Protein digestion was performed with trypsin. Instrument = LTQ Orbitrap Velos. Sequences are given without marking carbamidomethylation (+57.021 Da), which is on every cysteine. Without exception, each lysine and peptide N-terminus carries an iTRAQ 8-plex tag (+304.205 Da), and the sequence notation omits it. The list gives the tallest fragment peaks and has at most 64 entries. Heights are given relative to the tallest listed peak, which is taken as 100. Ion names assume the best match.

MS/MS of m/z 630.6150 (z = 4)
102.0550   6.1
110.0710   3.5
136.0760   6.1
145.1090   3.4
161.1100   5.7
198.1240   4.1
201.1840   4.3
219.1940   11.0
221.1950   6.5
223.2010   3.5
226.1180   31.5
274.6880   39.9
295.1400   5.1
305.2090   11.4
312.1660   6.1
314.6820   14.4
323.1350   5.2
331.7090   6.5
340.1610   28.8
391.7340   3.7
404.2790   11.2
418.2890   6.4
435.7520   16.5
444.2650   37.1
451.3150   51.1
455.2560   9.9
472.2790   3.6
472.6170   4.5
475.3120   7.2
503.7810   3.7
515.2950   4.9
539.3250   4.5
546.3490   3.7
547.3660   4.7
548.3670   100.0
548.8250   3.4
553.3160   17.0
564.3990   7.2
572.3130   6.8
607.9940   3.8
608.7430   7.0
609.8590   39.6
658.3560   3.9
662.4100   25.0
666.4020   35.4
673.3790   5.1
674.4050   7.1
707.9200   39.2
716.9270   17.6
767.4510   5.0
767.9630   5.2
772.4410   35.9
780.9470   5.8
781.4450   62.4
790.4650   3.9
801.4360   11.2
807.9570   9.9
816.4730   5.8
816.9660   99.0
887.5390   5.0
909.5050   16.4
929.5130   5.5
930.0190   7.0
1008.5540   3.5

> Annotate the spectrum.
y1 at 451.32; y2 at 548.37; y2²⁺ at 274.69; y3 at 662.41; y3²⁺ at 331.71; y4 at 790.47; y5²⁺ at 444.27; y10²⁺ at 707.92; b1 at 404.28; b2 at 475.31; b5 at 772.44; b6 at 909.51; b6²⁺ at 455.26; b7²⁺ at 503.78; b8²⁺ at 553.32; b9²⁺ at 609.86; b10²⁺ at 666.40; b11²⁺ at 716.93; b12²⁺ at 781.45; b13²⁺ at 816.97; b15²⁺ at 929.51; y5-NH3²⁺ at 435.75; b13-H2O²⁺ at 807.96; internal PQ-CO at 198.12; internal PQ at 226.12; internal PQN at 340.16; immonium E at 102.06; immonium H at 110.07; tag ion at 305.21; b15²⁺+i at 930.02

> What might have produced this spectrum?
  VAPEAHPVLLTEAPQNPK (very strong, 99%)

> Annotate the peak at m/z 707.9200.
Ion: y10²⁺. m/z: 707.9200. Corresponds to the last 10 residues (LLTEAPQNPK), charge 2+.

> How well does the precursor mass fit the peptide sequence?
A theoretical m/z of 630.6165 puts the error at -2.4 ppm.

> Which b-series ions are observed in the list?
b1, b2, b5, b6, b7, b8, b9, b10, b11, b12, b13 and b15.

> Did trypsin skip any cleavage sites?
None were missed.